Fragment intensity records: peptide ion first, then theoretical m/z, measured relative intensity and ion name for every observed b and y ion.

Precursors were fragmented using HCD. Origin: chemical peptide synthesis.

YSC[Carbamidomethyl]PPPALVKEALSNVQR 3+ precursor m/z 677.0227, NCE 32
175.1190	5	y1
251.1026	6	b2
303.1775	2	y2
402.2459	1	y3
411.1333	6	b3
508.1860	1	b4
516.2889	3	y4
522.7935	3	y9^2
572.3276	1	y10^2
603.3209	11	y5
628.8697	4	y11^2
664.3882	2	y12^2
712.9146	20	y13^2
716.4050	7	y6
761.4410	74	y14^2
773.3287	1	b7
787.4421	10	y7
809.9674	100	y15^2
886.4128	1	b8
889.9827	7	y16^2
916.4847	12	y8
933.4987	3	y17^2
985.4811	1	b9
1044.5796	9	y9
1143.6481	5	y10
1256.7321	3	y11
1327.7692	1	y12
1424.8220	8	y13
1521.8748	2	y14

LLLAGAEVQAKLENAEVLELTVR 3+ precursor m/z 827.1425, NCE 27
175.1190	5	y1
227.1754	100	b2
274.1874	4	y2
340.2595	41	b3
375.2350	10	y3
411.2966	13	b4
468.3181	4	b5
488.3191	12	y4
539.3552	5	b6
617.3617	21	y5
668.3978	7	b7
668.8954	2	b13^2
730.4457	36	y6
757.4329	6	y13^2
761.4354	6	b15^2
767.4662	3	b8
792.9514	9	y14^2
825.9567	6	b16^2
829.5142	22	y7
856.9807	17	y15^2
875.4909	3	b17^2
895.5247	5	b9
906.5149	25	y16^2
958.5568	18	y8
966.5618	3	b10
971.0362	25	y17^2
1006.5547	22	y18^2
1029.5939	8	y9
1035.0656	91	y19^2
1070.5841	89	y20^2
1127.1261	69	y21^2
1143.6368	12	y10
1183.6681	7	y22^2
1272.6794	10	y11
1336.7834	3	b13
1385.7634	10	y12
1513.8584	3	y13

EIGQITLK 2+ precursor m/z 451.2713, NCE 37
147.1128	96	y1
243.1339	4	b2
260.1969	77	y2
361.2445	100	y3
474.3286	65	y4
602.3872	4	y5
659.4086	95	y6

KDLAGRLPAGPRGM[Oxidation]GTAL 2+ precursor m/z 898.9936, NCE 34
132.1019	4	y1
203.1390	6	y2
244.1292	15	b2
357.2133	9	b3
428.2504	8	b4
616.8647	30	b12^2
641.3729	41	b6
645.3755	5	b13^2
685.3721	8	y14^2
720.8906	8	y15^2
754.4570	23	b7
777.4327	100	y16^2
833.4463	5	b17^2
834.9462	5	y17^2
922.5469	11	b9
1043.5303	14	y11
1156.6143	8	y12

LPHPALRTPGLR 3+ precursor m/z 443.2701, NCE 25
175.1190	1	y1
211.1441	6	b2
221.6423	1	y4^2
345.2245	1	y3
348.2030	9	b3
406.7587	1	y7^2
442.2773	5	y4
490.8036	100	y9^2
543.3250	1	y5
559.3331	44	y10^2
577.3456	1	b11^2
607.8594	20	y11^2

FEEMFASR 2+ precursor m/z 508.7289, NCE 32
175.1190	13	y1
240.6319	2	y4^2
262.1510	8	y2
277.1183	50	b2
306.1521	1	y5^2
333.1881	18	y3
406.1609	16	b3
480.2565	36	y4
537.2014	1	b4
611.2970	41	y5
740.3396	100	y6
869.3822	28	y7

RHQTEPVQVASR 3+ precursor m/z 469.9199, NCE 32
175.1190	13	y1
211.6166	9	b3^2
262.1404	22	b4^2
294.1673	16	b2
326.6617	33	b5^2
333.1881	31	y3
375.1881	74	b6^2
378.7218	24	y7^2
422.2259	13	b3
424.7223	6	b7^2
432.2565	55	y4
488.7516	6	b8^2
523.2736	13	b4
560.3151	100	y5
652.3162	66	b5
659.3835	17	y6
756.4363	54	y7
848.4373	19	b7
885.4789	3	y8
976.4959	6	b8

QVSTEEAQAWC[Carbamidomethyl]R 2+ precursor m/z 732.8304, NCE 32
175.1190	12	y1
228.1343	21	b2
315.1663	6	b3
335.1496	17	y2
416.2140	1	b4
521.2289	24	y3
545.2566	1	b5
592.2661	34	y4
674.2991	1	b6
720.3246	25	y5
745.3363	1	b7
791.3617	44	y6
920.4043	44	y7
1049.4469	28	y8
1150.4946	22	y9
1237.5266	100	y10
1336.5950	5	y11

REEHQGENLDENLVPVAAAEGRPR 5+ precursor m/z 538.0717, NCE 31
175.1190	1	y1
243.1508	1	y4^2
272.1717	2	y2
286.1510	1	b2
340.6592	1	b5^2
341.8613	10	y10^3
369.1699	1	b6^2
374.8841	1	y11^3
378.7092	1	y7^2
403.5145	1	b10^3
414.2278	8	y8^2
415.1936	1	b3
433.6912	1	b7^2
446.5287	1	b11^3
463.7620	5	y9^2
484.5430	1	b12^3
485.2943	1	y4
490.7127	6	b8^2
512.2883	100	y10^2
522.2377	2	b13^3
547.2547	5	b9^2
552.2525	2	b4
561.8226	6	y11^2
604.7682	14	b10^2
614.3369	1	y5
618.3646	1	y12^2
669.2895	12	b11^2
675.3860	1	y13^2
680.3110	2	b5
726.3109	35	b12^2
756.4111	1	y7
782.8530	10	b13^2
827.4482	3	y8
866.3751	1	b7
926.5167	1	y9
980.4180	1	b8
1093.5021	1	b9
1208.5291	1	b10
1451.6146	1	b12